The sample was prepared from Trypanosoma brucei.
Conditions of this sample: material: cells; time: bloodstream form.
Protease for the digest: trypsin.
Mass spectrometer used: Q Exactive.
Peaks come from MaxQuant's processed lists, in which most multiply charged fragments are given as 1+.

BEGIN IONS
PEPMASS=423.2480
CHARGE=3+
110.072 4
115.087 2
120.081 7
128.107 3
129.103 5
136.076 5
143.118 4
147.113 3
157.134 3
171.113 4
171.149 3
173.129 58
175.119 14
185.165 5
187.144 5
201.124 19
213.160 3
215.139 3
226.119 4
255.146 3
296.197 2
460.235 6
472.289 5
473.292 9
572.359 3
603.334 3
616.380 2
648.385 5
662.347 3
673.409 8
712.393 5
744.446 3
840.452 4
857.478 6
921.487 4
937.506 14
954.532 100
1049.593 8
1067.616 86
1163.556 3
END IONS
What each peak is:
- 173.129: a2
- 175.119: y1
- 201.124: b2
- 226.119: int. PQ
- 296.197: b3-H2O
- 460.235: y4
- 712.393: y6-NH3
- 840.452: y7-NH3
- 857.478: y7
- 937.506: y8-NH3
- 954.532: y8
- 1067.616: y9
Peptide call: SILPQLRPGMR
Confidence: confident
Modified residues: none; Chemical formula: C55H98N18O14S; Monoisotopic mass: 1266.7231 Da; Precursor error: -0.7 ppm; Backbone bonds with an ion: 5 of 10; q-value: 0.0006; Protein match: Glucose-6-phosphate isomerase, glycosomal (PGI, P13377); Residues: 576-586; Species: Trypanosoma brucei; Observed mass: 1266.722 Da; Residues whose order the peaks leave open: S1-I2, Q5-R7, P8-M10